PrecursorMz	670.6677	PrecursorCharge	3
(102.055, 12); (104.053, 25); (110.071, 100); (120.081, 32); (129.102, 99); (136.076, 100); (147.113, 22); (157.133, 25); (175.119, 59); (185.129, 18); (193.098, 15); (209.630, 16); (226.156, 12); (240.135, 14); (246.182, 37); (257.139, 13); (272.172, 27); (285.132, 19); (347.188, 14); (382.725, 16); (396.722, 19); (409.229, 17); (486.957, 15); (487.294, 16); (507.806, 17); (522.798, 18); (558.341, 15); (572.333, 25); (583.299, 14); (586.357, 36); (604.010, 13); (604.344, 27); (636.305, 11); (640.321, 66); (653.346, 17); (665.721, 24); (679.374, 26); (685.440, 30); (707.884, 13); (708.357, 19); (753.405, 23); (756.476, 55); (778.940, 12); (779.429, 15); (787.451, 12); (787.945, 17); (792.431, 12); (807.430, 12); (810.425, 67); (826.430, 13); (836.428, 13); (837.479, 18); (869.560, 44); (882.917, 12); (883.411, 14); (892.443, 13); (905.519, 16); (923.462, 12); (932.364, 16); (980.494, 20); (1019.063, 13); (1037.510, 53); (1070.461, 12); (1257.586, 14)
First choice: HFLNAGLGYGGSCFPKDVK
ID confidence: 0.99
Modified residues: none; Formula: C92H136N24O25S; Monoisotopic mass: 2008.9829 Da; Error: -0.8 ppm; Share of listed intensity explained: 48%; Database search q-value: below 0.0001; Protein match: UDP-glucose 6-dehydrogenase (Amuc_1435, B2UKY4); Neutral mass: 2008.981 Da
Ions assigned:
147.11 → y1
246.18 → y2
586.36 → y5
836.43 → y7
923.46 → y8
980.49 → y9
1037.51 → y10
1257.59 → y12
285.13 → b2
583.30 → b5
640.32 → b6
753.41 → b7
810.43 → b8
882.92 → b17++
129.10 → y1-H2O
257.14 → a2
226.16 → internal PK
110.07 → H immonium
120.08 → F immonium
136.08 → Y immonium
883.41 → b17++ isotope

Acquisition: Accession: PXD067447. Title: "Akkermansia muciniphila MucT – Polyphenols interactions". Derived from Akkermansia muciniphila ATCC BAA-835. Conditions of this sample: strain: MucT (ATCC BAA-835); material: cells; medium: basal medium; treatment: vehicle control; time: 21 h. Digestion of the proteins employed trypsin. These are HCD spectra acquired on Orbitrap Exploris 480.